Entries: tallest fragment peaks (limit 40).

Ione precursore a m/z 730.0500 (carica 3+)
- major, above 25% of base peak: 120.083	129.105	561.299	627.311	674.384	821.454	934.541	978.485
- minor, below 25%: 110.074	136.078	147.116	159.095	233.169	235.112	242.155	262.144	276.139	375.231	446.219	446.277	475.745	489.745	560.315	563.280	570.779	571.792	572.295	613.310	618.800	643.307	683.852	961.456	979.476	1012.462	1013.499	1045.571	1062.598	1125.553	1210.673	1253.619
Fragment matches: 147.116 = y1 +K, 262.144 = y2 +D, 375.231 = y3 +L, 561.299 = y5 +DA, 674.384 = y6 +L, 821.454 = y7 +F, 934.541 = y8 +I, 1062.598 = y9 +Q, 129.105 = y1-H2O, 1045.571 = y9-NH3, 242.155 = QI internal, 276.139 = FQ internal, 110.074 = H immonium, 120.083 = F immonium
Sequence: LKIGHEN[Deamidated]GEFQIFLDALDK
Certainty: favoured, 75%
Competing matches: LKIGHENGEFQIFLDALDK selected as M+1 [outside chance, 10%]
Taxon: Homo sapiens

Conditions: Species of origin: Homo sapiens. Frag. method: HCD.